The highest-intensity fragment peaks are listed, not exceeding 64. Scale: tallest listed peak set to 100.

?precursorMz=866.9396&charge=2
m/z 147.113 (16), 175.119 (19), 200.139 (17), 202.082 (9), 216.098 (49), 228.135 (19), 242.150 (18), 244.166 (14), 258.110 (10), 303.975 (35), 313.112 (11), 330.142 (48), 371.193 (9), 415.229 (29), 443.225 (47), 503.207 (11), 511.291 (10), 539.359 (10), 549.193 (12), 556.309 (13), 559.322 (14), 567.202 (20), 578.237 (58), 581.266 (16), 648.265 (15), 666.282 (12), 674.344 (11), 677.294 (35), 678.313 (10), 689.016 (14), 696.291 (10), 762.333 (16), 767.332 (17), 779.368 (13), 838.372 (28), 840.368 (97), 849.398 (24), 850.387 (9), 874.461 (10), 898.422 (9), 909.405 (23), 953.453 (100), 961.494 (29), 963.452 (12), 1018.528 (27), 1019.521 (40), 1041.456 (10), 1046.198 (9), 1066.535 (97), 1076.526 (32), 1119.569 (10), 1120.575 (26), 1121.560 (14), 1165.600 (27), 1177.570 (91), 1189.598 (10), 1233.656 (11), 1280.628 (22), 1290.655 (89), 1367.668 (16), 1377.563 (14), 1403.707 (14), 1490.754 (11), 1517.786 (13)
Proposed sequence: SQNIITDSSLN(+0.98)AEAIR (0.99)
Elemental formula: C71H121N21O29; Intensity explained: 32%; Bond coverage: 10 of 15; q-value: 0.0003; Residues the ladder does not order: S1-Q2, S9-L10, A12-I15
Marked peaks: y1 at 175.119 | b2 at 216.098 | b3-NH3 at 313.112 | b3 at 330.142 | a4 at 415.229 | b4 at 443.225 | b5 at 556.309 | y5 at 559.322 | y6 at 674.344 | y8 at 874.461 | y9 at 961.494 | y10 at 1076.526 | y11 at 1177.570 | y12 at 1290.655 | y14 at 1517.786

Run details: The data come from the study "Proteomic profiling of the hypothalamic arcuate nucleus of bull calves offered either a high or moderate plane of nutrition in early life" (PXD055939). Species sampled: Bos taurus. Experimental condition: material: hypothalamic arcuate nucleus. Digestion of the proteins employed trypsin. Fragmentation was carried out by HCD, with Q Exactive HF as the instrument.